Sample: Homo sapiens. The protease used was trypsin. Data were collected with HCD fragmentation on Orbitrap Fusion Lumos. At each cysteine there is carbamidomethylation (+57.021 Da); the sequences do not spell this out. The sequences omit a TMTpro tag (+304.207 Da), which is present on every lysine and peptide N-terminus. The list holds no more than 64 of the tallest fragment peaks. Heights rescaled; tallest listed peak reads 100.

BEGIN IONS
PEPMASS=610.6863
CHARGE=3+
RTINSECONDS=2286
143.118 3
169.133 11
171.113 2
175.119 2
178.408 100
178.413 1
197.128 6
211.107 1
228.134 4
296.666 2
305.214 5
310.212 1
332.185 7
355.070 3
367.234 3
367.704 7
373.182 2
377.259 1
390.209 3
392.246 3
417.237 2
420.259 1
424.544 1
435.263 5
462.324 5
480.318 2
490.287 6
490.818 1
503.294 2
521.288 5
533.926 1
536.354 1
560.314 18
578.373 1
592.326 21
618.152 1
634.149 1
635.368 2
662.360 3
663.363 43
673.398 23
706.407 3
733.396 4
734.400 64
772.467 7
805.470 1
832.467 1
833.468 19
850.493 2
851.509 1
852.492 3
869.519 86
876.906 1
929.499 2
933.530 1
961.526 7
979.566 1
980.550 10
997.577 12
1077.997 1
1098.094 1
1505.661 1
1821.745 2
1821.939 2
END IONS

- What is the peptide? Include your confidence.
  1. SEAAAVQPVIGISQR, very high

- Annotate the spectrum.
  y1: 175.119
y3: 390.209
y4: 503.294
y5: 560.314
y6: 673.398
y7: 772.467
y8: 869.519
y8^2: 435.263
y9: 997.577
b1: 392.246
b2: 521.288
b3: 592.326
b4: 663.363
b5: 734.400
b6: 833.468
b7: 961.526
y3-17: 373.182
y8-18: 851.509
y8-17: 852.492
y9-18: 979.566
y9-17: 980.550
y9-18^2: 490.287
a4: 635.368
a5: 706.407
a6: 805.470
a7: 933.530
internal-AV-28: 143.118
internal-PV-28: 169.133
internal-AV: 171.113
internal-PV: 197.128
internal-VQ: 228.134
internal-PVI: 310.212
internal-PVIG: 367.234
internal-PVIGI: 480.318
tag ion: 305.214

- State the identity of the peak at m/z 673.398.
  The ion at m/z 673.398 is y6, corresponding to the last 6 residues (IGISQR), charge 1+.

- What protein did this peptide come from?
  Phosphoinositide-3-kinase-interacting protein 1 (PIK3IP1, Q96FE7), residues 141 to 155.

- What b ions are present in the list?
  b1, b2, b3, b4, b5, b6 and b7.

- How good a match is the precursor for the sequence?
  theoretical_mz=610.6850; error=+2.1 ppm.